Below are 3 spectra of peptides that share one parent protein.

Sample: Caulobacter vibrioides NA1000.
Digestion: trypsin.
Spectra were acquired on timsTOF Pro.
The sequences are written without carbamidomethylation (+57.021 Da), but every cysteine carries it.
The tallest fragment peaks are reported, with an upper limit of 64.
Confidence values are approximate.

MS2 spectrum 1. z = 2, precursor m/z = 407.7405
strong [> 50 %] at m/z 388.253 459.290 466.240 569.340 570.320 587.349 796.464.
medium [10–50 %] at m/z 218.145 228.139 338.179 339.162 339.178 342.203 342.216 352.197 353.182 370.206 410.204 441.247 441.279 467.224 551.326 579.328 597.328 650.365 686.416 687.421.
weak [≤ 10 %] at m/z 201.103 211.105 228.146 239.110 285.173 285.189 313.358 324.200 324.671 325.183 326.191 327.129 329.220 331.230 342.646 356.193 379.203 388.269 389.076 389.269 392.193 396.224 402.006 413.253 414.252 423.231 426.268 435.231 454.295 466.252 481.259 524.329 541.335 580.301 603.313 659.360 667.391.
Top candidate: QVQAGLAK [99%]
Marked peaks:
* 331.230 = y3 +LAK
* 388.253 = y4 +G
* 459.290 = y5 +A
* 587.349 = y6 +Q
* 686.416 = y7 +V
* 356.193 = b3 +QVQ
* 597.328 = b6 +AGL
* 570.320 = y6-NH3
* 211.105 = b2-NH3
* 338.179 = b3-H2O
* 339.162 = b3-NH3
* 410.204 = b4-NH3
* 466.240 = b5-H2O
* 467.224 = b5-NH3
* 579.328 = b6-H2O
* 580.301 = b6-NH3
* 650.365 = b7-H2O
* 569.340 = a6
* 370.206 = internal QAGL

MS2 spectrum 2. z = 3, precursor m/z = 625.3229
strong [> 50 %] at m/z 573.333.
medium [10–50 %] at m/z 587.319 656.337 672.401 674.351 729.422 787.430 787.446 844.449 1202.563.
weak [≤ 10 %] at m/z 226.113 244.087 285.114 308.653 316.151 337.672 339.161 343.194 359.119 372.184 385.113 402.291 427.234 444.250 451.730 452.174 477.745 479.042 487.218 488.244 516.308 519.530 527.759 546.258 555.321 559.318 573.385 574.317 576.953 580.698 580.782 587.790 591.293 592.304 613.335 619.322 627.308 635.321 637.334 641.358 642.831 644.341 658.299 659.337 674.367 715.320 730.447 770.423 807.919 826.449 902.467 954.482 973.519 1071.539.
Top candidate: KDPFVSLDQDGVGDLIR [99%]
Marked peaks:
* 516.308 = y4
* 573.333 = y5 +G
* 672.401 = y6 +V
* 729.422 = y7 +G
* 844.449 = y8 +D
* 644.341 = y12 2+
* 488.244 = b4
* 587.319 = b5 +V
* 674.351 = b6 +S
* 337.672 = b6 2+
* 787.430 = b7 +L
* 902.467 = b8 +D
* 451.730 = b8 2+
* 1202.563 = b11 +QDG
* 555.321 = y5-H2O
* 826.449 = y8-H2O
* 954.482 = y9-H2O
* 477.745 = y9-H2O 2+
* 592.304 = y11-NH3 2+
* 635.321 = y12-H2O 2+
* 656.337 = b6-H2O
* 770.423 = b7-NH3
* 559.318 = a5
* 619.322 = precursor-H2O 3+
* 316.151 = internal SLD
* 359.119 = internal DQD
* 659.337 = internal PFVSLD

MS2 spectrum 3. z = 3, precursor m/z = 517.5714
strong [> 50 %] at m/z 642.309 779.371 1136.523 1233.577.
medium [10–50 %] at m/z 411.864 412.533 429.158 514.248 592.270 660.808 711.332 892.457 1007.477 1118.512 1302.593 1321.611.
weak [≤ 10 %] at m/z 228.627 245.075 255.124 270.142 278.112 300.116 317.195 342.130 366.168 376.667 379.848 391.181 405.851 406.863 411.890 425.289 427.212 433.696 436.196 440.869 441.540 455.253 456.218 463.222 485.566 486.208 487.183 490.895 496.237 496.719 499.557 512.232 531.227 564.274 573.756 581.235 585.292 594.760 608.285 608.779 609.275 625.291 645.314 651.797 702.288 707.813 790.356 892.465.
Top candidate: ETSPEDIHGMHAAR [99%]
Marked peaks:
* 317.195 = y3 +AAR
* 585.292 = y5 +MH
* 642.309 = y6 +G
* 779.371 = y7 +H
* 892.457 = y8 +I
* 1007.477 = y9 +D
* 1136.523 = y10 +E
* 1233.577 = y11 +P
* 411.864 = y11 3+
* 660.808 = y12 2+ +S
* 711.332 = y13 2+ +T
* 625.291 = y6-NH3
* 1118.512 = y10-H2O
* 608.285 = y11-H2O 2+
* 608.779 = y11-NH3 2+
* 1302.593 = y12-H2O
* 651.797 = y12-H2O 2+
* 300.116 = b3-H2O
* 245.075 = internal ED
* 342.130 = internal PED
* 429.158 = internal SPED
* 592.270 = internal PEDIH

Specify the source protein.
Pyruvate, phosphate dikinase (CCNA_01538, A0A0H3C7L8).

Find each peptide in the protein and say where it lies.
QVQAGLAK (75-82), ETSPEDIHGMHAAR (450-463), KDPFVSLDQDGVGDLIR (817-833).

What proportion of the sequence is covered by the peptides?
That is 39 of 896 residues, so 4%.